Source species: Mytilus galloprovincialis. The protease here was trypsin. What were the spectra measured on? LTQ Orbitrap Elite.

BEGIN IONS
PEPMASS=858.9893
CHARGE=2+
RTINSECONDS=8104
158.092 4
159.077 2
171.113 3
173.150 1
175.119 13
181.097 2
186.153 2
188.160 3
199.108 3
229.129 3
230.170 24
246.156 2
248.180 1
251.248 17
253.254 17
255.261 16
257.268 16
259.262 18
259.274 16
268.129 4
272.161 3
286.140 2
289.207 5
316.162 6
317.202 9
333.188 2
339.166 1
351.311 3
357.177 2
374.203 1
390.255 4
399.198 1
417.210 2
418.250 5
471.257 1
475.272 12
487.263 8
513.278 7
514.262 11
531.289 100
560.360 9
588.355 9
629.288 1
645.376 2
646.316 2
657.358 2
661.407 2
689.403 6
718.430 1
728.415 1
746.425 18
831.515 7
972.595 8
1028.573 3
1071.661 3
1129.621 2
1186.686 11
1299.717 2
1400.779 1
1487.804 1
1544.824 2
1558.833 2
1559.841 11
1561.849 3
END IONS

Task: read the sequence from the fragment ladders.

For precursor m/z 858.9893 and charge 2+: neutral mass 1715.964 Da.

y series | from C-terminus | start H2O + H+ (19.018):
y1 175.119: +156.101 = R
y2 246.156: +71.037 = A
y3 333.188: +87.032 = S
y5 531.289: +198.101 = a gap that could be P + T
y6 646.316: +115.027 = D
y? 1028.573: +382.257 = residues not identified by this step
y? 1129.621: +101.048 = T
y? 1299.717: +170.096 = a gap that could be A + V, or G + L/I
y? 1400.779: +101.062 = T
Subtracting the last y ion from MH+: 316.19 = S with the terminal +229.16

With a proton (1.007) as the starting point, the b ladder from the N-terminus reads:
b1 317.202: +316.195 = S with the terminal +229.16
b2 418.250: +101.048 = T
b3 475.272: +57.022 = G
b4 588.355: +113.083 = L/I
b5 689.403: +101.048 = T
b6 746.425: +57.022 = G
b8 972.595: +226.170 = possibly L/I + L/I
b9 1071.661: +99.066 = V
b10 1186.686: +115.025 = D

Partial sequence: [TMT6plex]-STGLTG<226.170>VD<198.101>SAR. L is written for L/I.

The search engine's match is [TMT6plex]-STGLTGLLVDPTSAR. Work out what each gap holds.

The gap of 226.170 is LL, calculated 226.168.
The gap of 198.101 is PT, calculated 198.100.
Total: 1715.962 Da calculated, 1715.964 Da from the precursor.

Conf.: high, 99%
Identified fragments:
158.092	y1-NH3
159.077	int. TG
171.113	int. GL
175.119	y1
181.097	int. PT-H2O
199.108	int. PT
229.129	y2-NH3
230.170	cleaved tag
246.156	y2
268.129	int. PTS-H2O
272.161	int. TGL
286.140	int. PTS
289.207	a1
316.162	y3-NH3
317.202	b1
333.188	y3
357.177	int. PTSA
390.255	a2
417.210	y4-NH3
418.250	b2
475.272	b3
513.278	y5-H2O
514.262	y5-NH3
531.289	y5
560.360	a4
588.355	b4
629.288	y6-NH3
646.316	y6
661.407	a5
689.403	b5
718.430	a6
728.415	b6-H2O
746.425	b6
972.595	b8
1028.573	y10
1071.661	b9
1129.621	y11
1186.686	b10
1299.717	y13
1400.779	y14